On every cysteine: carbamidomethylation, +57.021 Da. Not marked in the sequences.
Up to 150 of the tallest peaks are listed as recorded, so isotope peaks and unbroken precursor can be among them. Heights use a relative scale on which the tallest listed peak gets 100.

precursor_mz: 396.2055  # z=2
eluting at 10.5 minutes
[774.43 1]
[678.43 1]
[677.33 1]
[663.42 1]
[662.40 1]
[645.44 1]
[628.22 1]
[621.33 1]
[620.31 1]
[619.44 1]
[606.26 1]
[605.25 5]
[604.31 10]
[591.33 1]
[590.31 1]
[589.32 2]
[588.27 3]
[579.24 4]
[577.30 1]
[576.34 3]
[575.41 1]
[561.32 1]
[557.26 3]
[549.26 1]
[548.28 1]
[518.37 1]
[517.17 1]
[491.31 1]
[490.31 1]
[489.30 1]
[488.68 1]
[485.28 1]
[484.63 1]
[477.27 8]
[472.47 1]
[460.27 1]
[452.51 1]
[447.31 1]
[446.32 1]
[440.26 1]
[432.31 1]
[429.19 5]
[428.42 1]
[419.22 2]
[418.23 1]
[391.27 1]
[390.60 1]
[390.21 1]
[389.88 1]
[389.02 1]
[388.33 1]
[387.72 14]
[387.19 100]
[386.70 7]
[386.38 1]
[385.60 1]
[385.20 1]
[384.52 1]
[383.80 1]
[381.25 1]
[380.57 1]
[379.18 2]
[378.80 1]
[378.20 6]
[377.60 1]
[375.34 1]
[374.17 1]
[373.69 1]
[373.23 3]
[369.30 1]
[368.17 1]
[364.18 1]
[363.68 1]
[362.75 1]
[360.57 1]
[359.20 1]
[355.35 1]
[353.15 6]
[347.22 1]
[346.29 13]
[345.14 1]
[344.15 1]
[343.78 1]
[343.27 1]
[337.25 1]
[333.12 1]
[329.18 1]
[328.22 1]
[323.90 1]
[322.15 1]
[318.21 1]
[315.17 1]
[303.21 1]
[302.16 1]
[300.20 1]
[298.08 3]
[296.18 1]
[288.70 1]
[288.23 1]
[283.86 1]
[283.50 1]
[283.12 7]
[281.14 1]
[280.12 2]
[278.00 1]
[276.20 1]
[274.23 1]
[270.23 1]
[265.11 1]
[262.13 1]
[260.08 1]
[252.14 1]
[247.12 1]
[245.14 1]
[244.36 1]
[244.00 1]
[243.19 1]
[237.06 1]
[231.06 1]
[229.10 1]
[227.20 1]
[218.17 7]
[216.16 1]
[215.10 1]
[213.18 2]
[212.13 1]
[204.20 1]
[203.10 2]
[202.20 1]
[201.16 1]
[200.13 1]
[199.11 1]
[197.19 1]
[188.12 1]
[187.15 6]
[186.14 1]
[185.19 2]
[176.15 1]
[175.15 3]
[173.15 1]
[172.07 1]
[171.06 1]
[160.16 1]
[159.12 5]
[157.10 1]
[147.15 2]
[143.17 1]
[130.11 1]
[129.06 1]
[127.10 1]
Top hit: QSVMQAK
Posterior probability: 99%
Theoretical neutral mass: 790.4007 Da; Intensity explained: 46%; Protein: Delta-aminolevulinic acid dehydratase (AB1Y20_021214, A0AB34JJ04); Species: Prymnesium parvum; Observed mass: 790.396 Da
Assignments: 218.17 y2, 298.08 b3-NH3, 346.29 y3, 387.19 p-H2O 2+, 429.19 b4-NH3, 477.27 y4, 557.26 b5-NH3, 576.34 y5, 577.30 y5 isotope

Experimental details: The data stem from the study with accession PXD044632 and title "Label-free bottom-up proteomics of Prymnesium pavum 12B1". The sample derives from Prymnesium parvum. Sample conditions: strain: 12B1; material: lyophilized cell pellet; extract: tryptic peptides (urea/SDS lysate). Digested with trypsin. Instrument used: Orbitrap Fusion. Fragmentation used: CID. Fragment tolerance: 0.5 m/z.